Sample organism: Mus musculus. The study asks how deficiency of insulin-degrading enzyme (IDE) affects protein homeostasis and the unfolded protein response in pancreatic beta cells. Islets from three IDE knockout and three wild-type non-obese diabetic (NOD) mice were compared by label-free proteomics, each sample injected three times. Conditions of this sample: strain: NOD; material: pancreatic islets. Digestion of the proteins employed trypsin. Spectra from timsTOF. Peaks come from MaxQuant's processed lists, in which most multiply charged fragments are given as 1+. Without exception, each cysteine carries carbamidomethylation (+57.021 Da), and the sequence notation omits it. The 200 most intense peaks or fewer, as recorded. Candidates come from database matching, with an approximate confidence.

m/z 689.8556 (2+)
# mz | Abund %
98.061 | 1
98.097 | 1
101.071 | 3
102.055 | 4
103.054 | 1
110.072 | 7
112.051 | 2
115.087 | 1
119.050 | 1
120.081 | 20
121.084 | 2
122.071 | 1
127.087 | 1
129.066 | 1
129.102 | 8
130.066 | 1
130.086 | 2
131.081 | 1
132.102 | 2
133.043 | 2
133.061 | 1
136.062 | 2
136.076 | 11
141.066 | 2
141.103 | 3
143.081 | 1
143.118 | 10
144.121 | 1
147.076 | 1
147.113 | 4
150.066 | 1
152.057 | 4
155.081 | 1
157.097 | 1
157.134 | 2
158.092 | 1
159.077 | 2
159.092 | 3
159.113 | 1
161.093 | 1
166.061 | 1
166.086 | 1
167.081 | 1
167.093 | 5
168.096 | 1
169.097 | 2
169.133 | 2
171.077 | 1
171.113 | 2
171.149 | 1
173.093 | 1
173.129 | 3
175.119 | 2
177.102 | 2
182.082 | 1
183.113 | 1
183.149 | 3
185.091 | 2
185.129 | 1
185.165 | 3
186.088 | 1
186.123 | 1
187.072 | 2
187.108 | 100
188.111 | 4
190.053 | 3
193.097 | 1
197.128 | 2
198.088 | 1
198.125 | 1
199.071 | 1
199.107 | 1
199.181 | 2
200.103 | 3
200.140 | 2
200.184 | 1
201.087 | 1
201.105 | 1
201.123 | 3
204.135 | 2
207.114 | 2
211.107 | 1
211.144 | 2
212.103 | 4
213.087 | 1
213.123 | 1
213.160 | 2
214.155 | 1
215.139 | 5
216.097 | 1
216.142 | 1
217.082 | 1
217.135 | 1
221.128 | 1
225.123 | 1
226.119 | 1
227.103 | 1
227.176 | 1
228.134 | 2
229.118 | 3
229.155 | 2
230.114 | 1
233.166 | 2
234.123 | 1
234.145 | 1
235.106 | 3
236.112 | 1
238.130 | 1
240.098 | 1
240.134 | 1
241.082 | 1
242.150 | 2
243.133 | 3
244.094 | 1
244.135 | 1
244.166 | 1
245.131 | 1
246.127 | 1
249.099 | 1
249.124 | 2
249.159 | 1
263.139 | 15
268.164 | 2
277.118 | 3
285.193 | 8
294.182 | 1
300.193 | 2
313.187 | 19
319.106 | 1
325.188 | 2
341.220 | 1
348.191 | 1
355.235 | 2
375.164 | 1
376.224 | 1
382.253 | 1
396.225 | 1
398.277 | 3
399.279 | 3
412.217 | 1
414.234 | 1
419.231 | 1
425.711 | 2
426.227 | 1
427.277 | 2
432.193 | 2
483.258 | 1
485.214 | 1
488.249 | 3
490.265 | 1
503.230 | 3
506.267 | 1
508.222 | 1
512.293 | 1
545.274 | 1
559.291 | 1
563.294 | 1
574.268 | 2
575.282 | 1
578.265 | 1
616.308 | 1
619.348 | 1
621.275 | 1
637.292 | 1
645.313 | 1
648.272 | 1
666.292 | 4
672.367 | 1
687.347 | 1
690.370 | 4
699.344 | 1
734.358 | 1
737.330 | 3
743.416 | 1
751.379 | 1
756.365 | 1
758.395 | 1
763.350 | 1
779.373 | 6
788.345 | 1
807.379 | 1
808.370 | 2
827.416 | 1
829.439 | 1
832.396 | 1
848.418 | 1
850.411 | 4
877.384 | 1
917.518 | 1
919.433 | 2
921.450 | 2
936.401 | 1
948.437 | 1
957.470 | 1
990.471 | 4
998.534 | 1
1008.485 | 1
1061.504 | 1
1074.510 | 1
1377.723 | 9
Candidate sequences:
1. YAICSALAASALPA 0.99
Mods: only the fixed ones | Molecular formula: C61H99N15O19S | Monoisotopic mass: 1377.6962 Da | Explained intensity: 34% | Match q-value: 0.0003 | Organism: Mus musculus | Observed mass: 1377.697 Da | Order not shown by the fragments: Y1-A2, S5-A6, P13-A14
Assigned peaks: y2 = 187.108, imm. Y = 136.076, b7 = 779.373, b8 = 850.411, b10-H2O = 990.471, b6 = 666.292, AAS-H2O internal = 212.103, y2 isotope = 188.111, b2 = 235.106, a2 = 207.114, y3 = 300.193, b9 = 921.450, y2-H2O = 169.097, AICS internal = 432.193, imm. C(cam) = 133.043, b8-H2O = 832.396, CSA internal = 319.106, b6-H2O = 648.272, b3 = 348.191, b4 = 508.222, AAS internal = 230.114, b10 = 1008.485, a7 = 751.379, b11-H2O = 1061.504, b2 isotope = 236.112